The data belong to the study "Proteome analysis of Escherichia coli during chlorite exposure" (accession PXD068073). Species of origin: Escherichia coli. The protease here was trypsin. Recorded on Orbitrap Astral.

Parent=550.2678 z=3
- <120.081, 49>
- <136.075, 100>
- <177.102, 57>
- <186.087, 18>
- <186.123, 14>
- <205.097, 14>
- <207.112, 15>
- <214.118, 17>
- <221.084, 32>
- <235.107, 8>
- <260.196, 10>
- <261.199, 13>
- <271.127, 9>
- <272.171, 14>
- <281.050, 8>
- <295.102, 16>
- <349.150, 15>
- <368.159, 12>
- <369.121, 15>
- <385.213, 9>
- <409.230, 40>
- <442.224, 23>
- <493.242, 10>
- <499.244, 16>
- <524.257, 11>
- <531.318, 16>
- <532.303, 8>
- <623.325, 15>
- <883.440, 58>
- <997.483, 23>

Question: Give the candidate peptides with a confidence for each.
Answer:
* GFYANVNPYVDHPR - confident, 99%

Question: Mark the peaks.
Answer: Y immonium (136.075) | y7 (883.440) | a2 (177.102) | F immonium (120.081) | y3 (409.230) | y7(2+) (442.224) | y8 (997.483) | internal-AN (186.087) | internal-NV (214.118) | y8(2+) (499.244) | internal-YAN (349.150) | internal-YA-CO (207.112) | y5 (623.325) | y2 (272.171) | internal-NV-CO (186.123) | b2 (205.097) | b3 (368.159) | y4 (524.257) | internal-YA (235.107)

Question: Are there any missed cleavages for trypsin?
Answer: There are none.